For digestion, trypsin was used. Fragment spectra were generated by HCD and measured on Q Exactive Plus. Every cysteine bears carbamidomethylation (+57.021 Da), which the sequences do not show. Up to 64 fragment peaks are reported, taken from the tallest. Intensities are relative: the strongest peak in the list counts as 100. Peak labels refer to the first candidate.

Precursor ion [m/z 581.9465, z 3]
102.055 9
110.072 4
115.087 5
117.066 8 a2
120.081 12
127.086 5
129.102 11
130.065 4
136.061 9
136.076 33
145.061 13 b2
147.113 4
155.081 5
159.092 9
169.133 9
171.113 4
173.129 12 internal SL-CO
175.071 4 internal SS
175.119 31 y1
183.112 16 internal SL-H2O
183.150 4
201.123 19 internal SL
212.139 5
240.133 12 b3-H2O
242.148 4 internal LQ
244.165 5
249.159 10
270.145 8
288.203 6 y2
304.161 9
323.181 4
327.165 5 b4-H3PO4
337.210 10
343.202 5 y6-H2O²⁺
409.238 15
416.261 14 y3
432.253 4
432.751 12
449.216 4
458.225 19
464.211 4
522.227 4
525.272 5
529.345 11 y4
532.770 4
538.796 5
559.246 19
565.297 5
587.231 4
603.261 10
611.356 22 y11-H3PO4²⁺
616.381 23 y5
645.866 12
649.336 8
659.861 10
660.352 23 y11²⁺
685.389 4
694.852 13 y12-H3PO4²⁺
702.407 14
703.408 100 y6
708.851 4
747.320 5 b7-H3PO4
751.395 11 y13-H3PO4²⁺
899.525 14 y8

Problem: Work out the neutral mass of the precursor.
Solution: That works out to 1742.818 Da: (m/z − 1.00728) × 3.

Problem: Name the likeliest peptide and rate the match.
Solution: GSLS[+79.9663]PRS[+79.9663]PVSSLQIR [very high]

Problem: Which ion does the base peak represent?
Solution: m/z 703.408 is due to y6, that is, the last 6 residues (SSLQIR), charge 1+.

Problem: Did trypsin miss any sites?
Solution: Missed after R6; count 1.